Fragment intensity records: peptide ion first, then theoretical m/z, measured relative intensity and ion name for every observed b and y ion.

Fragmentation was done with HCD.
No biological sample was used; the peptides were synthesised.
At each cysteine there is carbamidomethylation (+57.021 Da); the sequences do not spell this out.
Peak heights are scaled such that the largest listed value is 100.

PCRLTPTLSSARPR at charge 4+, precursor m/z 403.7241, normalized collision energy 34
175.119 (14) (y1)
207.600 (17) (b3^2)
258.091 (4) (b2)
264.142 (9) (b4^2)
272.172 (12) (y2)
293.675 (4) (y5^2)
314.665 (13) (b5^2)
328.858 (15) (y9^3)
337.191 (17) (y6^2)
363.192 (4) (b6^2)
393.733 (33) (y7^2)
413.716 (2) (b7^2)
414.192 (14) (b3)
444.257 (55) (y8^2)
452.269 (7) (y12^3)
492.783 (100) (y9^2)
505.612 (93) (y13^3)
527.276 (7) (b4)
543.307 (8) (y10^2)
586.342 (4) (y5)
599.849 (3) (y11^2)
628.324 (13) (b5)
670.859 (1) (b12^2)
673.374 (12) (y6)
786.458 (5) (y7)
826.424 (1) (b7)
887.506 (4) (y8)

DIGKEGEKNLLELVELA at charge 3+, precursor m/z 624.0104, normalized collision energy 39
203.139 (100) (y2)
229.118 (79) (b2)
286.140 (12) (b3)
332.182 (3) (y3)
414.235 (9) (b4)
429.222 (2) (b8^2)
431.250 (2) (y4)
486.243 (6) (b9^2)
542.785 (16) (b10^2)
543.277 (32) (b5)
599.327 (20) (b11^2)
600.299 (7) (b6)
663.849 (40) (b12^2)
720.391 (31) (b13^2)
729.341 (15) (b7)
769.925 (4) (b14^2)
857.436 (12) (b8)
971.479 (8) (b9)
1084.563 (14) (b10)
1197.647 (9) (b11)
1326.690 (6) (b12)

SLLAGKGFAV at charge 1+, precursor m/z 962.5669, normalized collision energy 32
189.123 (5) (y2)
201.123 (59) (b2)
314.207 (100) (b3)
336.192 (1) (y3)
385.245 (35) (b4)
393.213 (1) (y4)
442.266 (24) (b5)
521.308 (52) (y5)
570.361 (15) (b6)
578.330 (64) (y6)
627.382 (72) (b7)
649.367 (36) (y7)
762.451 (18) (y8)
774.451 (53) (b8)
845.488 (28) (b9)
875.535 (1) (y9)

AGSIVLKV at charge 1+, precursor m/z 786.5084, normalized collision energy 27
216.098 (5) (b3)
246.181 (42) (y2)
329.182 (50) (b4)
359.265 (48) (y3)
428.250 (100) (b5)
458.334 (21) (y4)
541.334 (42) (b6)
571.418 (3) (y5)
658.450 (3) (y6)
669.429 (17) (b7)
715.471 (2) (y7)

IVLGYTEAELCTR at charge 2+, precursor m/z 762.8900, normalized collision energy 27
175.119 (4) (y1)
213.160 (96) (b2)
276.167 (6) (y2)
326.244 (14) (b3)
383.265 (14) (b4)
436.197 (18) (y3)
490.229 (2) (y8^2)
546.329 (5) (b5)
549.281 (23) (y4)
571.761 (7) (y9^2)
600.272 (2) (y10^2)
647.376 (3) (b6)
656.814 (39) (y11^2)
678.324 (27) (y5)
706.348 (6) (y12^2)
749.361 (48) (y6)
776.419 (3) (b7)
847.456 (1) (b8)
878.404 (47) (y7)
976.499 (3) (b9)
979.451 (100) (y8)
1089.583 (1) (b10)
1142.515 (33) (y9)
1199.536 (98) (y10)
1312.620 (76) (y11)
1411.689 (3) (y12)

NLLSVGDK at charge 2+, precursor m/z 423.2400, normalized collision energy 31
147.113 (14) (y1)
228.134 (21) (b2)
262.140 (13) (y2)
309.676 (1) (y6^2)
319.161 (55) (y3)
341.218 (9) (b3)
418.230 (29) (y4)
505.262 (76) (y5)
618.346 (100) (y6)
731.430 (7) (y7)

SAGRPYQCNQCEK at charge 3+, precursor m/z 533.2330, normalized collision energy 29
147.113 (7) (y1)
159.076 (24) (b2)
380.690 (14) (b7^2)
436.186 (7) (y3)
483.692 (8) (y7^2)
678.288 (11) (y5)
720.311 (100) (y11^2)
755.830 (25) (y12^2)
760.374 (9) (b7)
838.318 (15) (y6)